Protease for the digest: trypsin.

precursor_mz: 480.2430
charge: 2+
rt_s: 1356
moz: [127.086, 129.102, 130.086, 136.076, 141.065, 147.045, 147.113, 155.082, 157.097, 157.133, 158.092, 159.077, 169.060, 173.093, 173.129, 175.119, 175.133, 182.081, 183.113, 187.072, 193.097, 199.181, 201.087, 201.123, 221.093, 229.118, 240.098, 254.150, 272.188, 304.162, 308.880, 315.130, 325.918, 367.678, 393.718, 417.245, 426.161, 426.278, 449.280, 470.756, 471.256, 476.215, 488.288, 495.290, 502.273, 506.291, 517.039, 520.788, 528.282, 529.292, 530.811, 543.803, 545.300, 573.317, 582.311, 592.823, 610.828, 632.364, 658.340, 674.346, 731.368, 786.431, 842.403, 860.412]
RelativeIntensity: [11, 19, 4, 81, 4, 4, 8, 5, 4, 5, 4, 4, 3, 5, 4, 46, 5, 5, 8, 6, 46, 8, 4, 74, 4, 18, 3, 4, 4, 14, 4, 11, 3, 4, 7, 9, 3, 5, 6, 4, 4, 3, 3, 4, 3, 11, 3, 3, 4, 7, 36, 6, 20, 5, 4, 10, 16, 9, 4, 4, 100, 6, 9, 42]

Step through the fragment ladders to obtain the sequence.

The precursor ion (m/z 480.2430, charge 2+) has a neutral mass of 958.471 Da.

In the y series, reading runs from the C-terminus and begins at water plus a proton (19.018):
y1 175.119: +156.101 = R
y2 304.162: +129.043 = E
y3 417.245: +113.083 = L/I
y4 545.300: +128.055 = Q
y5 674.346: +129.046 = E
y6 731.368: +57.022 = G
y7 860.412: +129.044 = E
The last y ion falls 99.07 short of MH+, which corresponds to V

Matched peptide: VEGEQLER. Calculated mass: 958.472 Da. Caveat: nothing in these steps tells L from I.

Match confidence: 0.99
Annotated peaks: y6 731.368, a2 201.123, y1 175.119, y7 860.412, y4 545.300, b2 229.118, y2 304.162, int(GEQ) 315.130, y7-H2O 842.403, y3 417.245, int(EG) 187.072, y5 674.346, y4-NH3 528.282, y1-NH3 158.092, int(EG-CO) 159.077, int(EG-H2O) 169.060